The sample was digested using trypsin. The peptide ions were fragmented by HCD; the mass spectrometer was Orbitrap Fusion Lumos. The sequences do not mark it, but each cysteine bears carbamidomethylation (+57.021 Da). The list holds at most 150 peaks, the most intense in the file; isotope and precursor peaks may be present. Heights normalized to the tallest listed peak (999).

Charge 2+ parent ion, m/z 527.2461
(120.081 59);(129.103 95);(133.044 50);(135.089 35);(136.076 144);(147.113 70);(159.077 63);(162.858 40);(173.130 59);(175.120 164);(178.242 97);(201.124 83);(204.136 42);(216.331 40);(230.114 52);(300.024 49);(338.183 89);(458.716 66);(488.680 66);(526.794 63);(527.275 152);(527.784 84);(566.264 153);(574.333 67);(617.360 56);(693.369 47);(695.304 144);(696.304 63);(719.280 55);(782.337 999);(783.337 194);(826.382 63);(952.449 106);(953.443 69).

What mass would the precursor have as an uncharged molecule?
Neutral mass = 2 × (m/z − 1.00728) = 1052.478 Da.

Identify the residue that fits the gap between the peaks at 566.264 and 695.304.
gap=129.040; residue=glutamate (E); residue mass=129.043

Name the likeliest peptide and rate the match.
TGISEEFDR (0.99)

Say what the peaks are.
120.081,F immonium
159.077,b2
173.130,int(IS-CO)
175.120,y1
201.124,int(IS)
566.264,y4
695.304,y5
696.304,y5 isotope
782.337,y6
783.337,y6 isotope
952.449,y8

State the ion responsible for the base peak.
That's y6 at m/z 782.337, in other words the last 6 residues (SEEFDR), charge 1+.

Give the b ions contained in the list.
b2.

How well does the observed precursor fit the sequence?
Theoretical m/z 527.2460; mass error +0.2 ppm.

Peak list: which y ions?
y1, y4, y5, y6 and y8.